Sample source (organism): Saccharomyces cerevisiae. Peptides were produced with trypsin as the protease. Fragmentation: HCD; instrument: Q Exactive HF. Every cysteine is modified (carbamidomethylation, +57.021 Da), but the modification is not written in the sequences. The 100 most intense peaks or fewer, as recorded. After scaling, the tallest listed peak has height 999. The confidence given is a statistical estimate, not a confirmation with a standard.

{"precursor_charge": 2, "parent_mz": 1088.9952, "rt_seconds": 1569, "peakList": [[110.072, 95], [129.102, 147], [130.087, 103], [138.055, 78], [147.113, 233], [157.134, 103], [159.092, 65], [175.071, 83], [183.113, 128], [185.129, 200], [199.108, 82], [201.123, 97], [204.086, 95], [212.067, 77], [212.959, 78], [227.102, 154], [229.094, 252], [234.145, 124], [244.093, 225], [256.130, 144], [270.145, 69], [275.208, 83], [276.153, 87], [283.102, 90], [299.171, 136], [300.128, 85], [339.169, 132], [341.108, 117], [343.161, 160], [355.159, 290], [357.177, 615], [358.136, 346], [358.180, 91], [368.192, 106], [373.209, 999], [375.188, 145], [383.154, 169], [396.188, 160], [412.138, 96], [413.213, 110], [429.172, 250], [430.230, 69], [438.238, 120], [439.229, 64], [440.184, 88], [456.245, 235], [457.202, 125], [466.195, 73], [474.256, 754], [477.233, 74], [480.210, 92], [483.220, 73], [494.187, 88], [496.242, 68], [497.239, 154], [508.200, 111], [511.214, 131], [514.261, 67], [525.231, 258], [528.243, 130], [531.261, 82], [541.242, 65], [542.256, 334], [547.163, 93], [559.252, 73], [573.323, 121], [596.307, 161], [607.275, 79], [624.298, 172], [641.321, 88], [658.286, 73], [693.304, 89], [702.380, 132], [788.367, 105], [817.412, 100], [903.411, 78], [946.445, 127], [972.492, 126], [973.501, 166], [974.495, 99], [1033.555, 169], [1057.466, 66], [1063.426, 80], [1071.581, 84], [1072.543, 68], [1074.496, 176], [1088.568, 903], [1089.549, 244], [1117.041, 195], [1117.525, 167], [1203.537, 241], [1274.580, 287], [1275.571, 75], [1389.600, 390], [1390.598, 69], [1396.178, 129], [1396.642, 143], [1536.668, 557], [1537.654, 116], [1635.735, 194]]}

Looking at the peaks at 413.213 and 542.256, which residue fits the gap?
The distance between the peaks is 129.043, which fits the residue mass of glutamate (E), 129.043.

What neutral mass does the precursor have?
(m/z − 1.00728) × 2 = 2175.976 Da.

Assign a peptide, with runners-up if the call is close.
IANNEVFDAEQEDEVTPEK [99%]

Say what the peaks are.
373.209 [y3+] | 474.256 [y4+] | 1536.668 [y13+] | 1389.600 [y12+] | 358.136 [internal NNE] | 542.256 [b5+] | 1274.580 [y11+] | 525.231 [b5-NH3+] | 229.094 [internal NN] | 429.172 [internal ANNE] | 1203.537 [y10+] | 456.245 [y4-H2O+] | 147.113 [y1+] | 244.093 [internal NE] | 185.129 [b2+] | 1635.735 [y14+] | 1074.496 [y9+] | 624.298 [b6-NH3+] | 343.161 [internal NEV] | 396.188 [b4-NH3+] | 227.102 [internal PE] | 129.102 [y1-H2O+] | 299.171 [b3+] | 183.113 [internal VT-H2O] | 946.445 [y8+] | 457.202 [internal NNEV] | 573.323 [y5+] | 413.213 [b4+] | 157.134 [a2+] | 130.087 [y1-NH3+] | 201.123 [internal VT] | 641.321 [b6+] | 276.153 [y2+] | 300.128 [internal ANN] | 199.108 [internal TP] | 903.411 [b8+] | 1390.598 [y12+ isotope] | 514.261 [a5+] | 1057.466 [y9-NH3+]

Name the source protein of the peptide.
OTU domain-containing protein 2 (OTU2, P38747), residues 70 to 88.

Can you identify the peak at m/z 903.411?
The signal at m/z 903.411 corresponds to b8+, namely the first 8 residues (IANNEVFD), charge 1+.

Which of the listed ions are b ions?
b2, b3, b4, b5, b6 and b8.

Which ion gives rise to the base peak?
That's y3+ at m/z 373.209, in other words the last 3 residues (PEK), charge 1+.